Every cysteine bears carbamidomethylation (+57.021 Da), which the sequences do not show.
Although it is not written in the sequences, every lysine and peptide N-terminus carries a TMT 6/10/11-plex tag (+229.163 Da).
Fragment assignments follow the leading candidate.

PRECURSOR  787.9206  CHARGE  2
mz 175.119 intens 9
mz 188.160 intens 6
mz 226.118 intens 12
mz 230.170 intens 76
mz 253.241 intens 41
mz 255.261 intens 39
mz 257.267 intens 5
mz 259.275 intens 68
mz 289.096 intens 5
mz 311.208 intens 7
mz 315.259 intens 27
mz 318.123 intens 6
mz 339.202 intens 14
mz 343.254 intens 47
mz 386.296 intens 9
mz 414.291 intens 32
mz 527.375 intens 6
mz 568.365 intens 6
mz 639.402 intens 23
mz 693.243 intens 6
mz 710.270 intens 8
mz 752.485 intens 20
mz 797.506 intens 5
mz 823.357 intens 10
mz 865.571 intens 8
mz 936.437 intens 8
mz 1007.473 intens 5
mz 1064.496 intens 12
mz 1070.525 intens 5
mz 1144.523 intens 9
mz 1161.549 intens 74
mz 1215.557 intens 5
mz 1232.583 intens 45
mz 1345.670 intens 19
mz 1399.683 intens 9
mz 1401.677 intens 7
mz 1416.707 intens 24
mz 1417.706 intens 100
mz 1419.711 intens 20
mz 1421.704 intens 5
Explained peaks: y1 +R at 175.119; y5 at 710.270; y6 +I at 823.357; y7 +I at 936.437; y8 +A at 1007.473; y9 +G at 1064.496; y10 +P at 1161.549; y11 +A at 1232.583; b1 +L at 343.254; b2 +A at 414.291; b4 +PG at 568.365; b5 +A at 639.402; b6 +I at 752.485; b7 +I at 865.571; y2-NH3 at 318.123; y5-NH3 at 693.243; y10-NH3 at 1144.523; y11-NH3 at 1215.557; a1 at 315.259; a2 at 386.296; int(APG) at 226.118; int(CQ) at 289.096; int(PGAI) at 339.202; tag ion at 230.170
Candidate sequences:
1) LAPGAIICQSCR [secure]
Mods: only the fixed ones
Error: -0.3 ppm
Explained intensity: 57%
Backbone bonds with an ion: 8 of 11
Measured neutral mass: 1573.827 Da
Order not fixed by the main ion series: C8-C11

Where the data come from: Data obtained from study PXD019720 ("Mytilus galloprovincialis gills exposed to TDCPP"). Derived from Mytilus galloprovincialis. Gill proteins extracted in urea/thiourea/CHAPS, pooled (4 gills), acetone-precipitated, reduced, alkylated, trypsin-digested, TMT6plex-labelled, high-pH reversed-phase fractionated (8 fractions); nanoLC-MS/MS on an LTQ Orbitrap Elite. Experimental condition: run type: fraction series; material: gills; mixed conditions: control, solvent control (acetone) and TDCPP 10 µg/L at 7 and 28 days; extract: high pH reversed-phase peptide fraction; fraction: fraction 7. Proteins were subjected to digestion with trypsin. The spectra were recorded on LTQ Orbitrap Elite.